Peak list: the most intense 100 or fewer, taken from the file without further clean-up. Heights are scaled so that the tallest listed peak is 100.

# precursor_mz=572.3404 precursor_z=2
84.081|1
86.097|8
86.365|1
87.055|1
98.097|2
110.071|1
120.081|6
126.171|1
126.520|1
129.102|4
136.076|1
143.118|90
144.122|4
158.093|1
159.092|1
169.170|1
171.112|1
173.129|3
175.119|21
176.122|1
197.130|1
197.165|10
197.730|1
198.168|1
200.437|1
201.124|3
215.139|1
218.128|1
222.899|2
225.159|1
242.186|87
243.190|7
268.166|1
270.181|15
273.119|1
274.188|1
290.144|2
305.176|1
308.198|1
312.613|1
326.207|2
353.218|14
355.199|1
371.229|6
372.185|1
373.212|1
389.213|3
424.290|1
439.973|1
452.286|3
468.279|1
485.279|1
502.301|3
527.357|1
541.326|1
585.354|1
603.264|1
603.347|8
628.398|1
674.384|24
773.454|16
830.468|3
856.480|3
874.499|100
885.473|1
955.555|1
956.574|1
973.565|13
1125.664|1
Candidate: [Carbamidomethyl]-LVTVATLVDR [80%]; else none of these [20%]
Measured neutral mass: 1142.666 Da
Fragment assignments: 874.499 is y8 | 143.118 is a1 | 242.186 is a2 | 674.384 is y6 | 175.119 is y1 | 773.454 is y7 | 270.181 is b2 | 353.218 is b3-H2O | 973.565 is y9 | 603.347 is y5 | 86.097 is imm L/I | 243.190 is a2 isotope | 371.229 is b3 | 144.122 is a1 isotope | 452.286 is b4-H2O | 502.301 is y4 | 201.124 is internal-VT | 173.129 is internal-VT-CO | 389.213 is y3 | 290.144 is y2 | 273.119 is y2-NH3 | 373.212 is internal-TVAT | 372.185 is y3-NH3 | 955.555 is y9-H2O | 215.139 is internal-TL | 197.130 is internal-TL-H2O | 176.122 is y1 isotope | 158.093 is y1-NH3 | 171.112 is b1

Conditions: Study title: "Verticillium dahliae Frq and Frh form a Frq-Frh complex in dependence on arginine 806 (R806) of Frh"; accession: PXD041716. The origin of the sample is Verticillium dahliae JR2. Proteins were digested with trypsin. The spectra were recorded on Q Exactive HF. Peaks come from MaxQuant's processed lists, in which most multiply charged fragments are given as 1+.